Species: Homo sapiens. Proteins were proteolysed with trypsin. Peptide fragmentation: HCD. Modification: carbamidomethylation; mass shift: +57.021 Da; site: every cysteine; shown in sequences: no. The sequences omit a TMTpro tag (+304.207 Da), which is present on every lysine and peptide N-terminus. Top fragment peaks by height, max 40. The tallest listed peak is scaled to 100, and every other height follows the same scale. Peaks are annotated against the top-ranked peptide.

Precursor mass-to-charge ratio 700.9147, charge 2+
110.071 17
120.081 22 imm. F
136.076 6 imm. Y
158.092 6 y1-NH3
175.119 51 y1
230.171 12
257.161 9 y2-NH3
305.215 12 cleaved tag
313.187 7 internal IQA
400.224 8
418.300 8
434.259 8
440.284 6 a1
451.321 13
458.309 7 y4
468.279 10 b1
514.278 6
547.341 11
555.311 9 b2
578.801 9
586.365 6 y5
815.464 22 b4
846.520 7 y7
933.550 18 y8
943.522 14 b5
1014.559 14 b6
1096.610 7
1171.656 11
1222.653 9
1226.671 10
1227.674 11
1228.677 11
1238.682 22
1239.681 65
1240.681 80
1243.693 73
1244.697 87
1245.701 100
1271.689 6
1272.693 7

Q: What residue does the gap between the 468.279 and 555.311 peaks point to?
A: A difference of 87.032 is observed; it matches serine (S), residue mass 87.032.

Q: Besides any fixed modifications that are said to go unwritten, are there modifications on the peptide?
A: None to report.

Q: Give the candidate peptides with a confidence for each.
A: YSFIQALVR - 0.99

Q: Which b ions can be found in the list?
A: b1, b2, b4, b5 and b6.

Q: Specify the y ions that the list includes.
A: y1, y4, y5, y7 and y8.

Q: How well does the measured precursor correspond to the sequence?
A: The theoretical value, m/z 700.9147, yields a relative error of 0.0 ppm.